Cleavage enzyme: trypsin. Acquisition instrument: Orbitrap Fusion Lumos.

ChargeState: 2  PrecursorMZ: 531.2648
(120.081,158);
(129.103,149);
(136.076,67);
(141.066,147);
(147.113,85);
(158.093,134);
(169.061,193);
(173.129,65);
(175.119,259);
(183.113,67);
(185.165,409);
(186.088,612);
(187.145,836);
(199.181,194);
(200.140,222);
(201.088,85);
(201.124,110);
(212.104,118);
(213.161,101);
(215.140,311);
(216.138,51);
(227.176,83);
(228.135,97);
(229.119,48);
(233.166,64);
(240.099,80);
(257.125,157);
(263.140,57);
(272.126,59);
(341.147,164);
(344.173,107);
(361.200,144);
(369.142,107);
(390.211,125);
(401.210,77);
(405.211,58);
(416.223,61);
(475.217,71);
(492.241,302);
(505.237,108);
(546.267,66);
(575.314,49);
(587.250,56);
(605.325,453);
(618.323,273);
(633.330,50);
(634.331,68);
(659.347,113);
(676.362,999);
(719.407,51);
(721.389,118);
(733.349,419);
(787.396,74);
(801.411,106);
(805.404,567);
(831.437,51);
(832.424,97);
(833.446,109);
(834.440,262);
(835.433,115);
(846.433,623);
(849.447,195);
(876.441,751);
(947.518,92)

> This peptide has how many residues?
The peptide has 9 residues.

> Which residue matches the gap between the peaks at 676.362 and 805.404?
The two peaks differ by 129.042; this matches glutamate (E), residue mass 129.043.

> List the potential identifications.
ANAEALMWR - firm

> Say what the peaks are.
a2 158.093; b2-17 169.061; y1 175.119; b2 186.088; internal-AE 201.088; b3-17 240.099; b3 257.125; internal-AEA 272.126; y2-17 344.173; y2 361.200; b4-17 369.142; y3-17 475.217; y3 492.241; y4 605.325; y5 676.362; y6-18 787.396; y6 805.404; y7 876.441

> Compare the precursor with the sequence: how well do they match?
Compared with the calculated m/z (531.2635), the error amounts to +2.5 ppm.

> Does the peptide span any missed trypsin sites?
Count: 0.

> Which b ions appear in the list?
b2 and b3.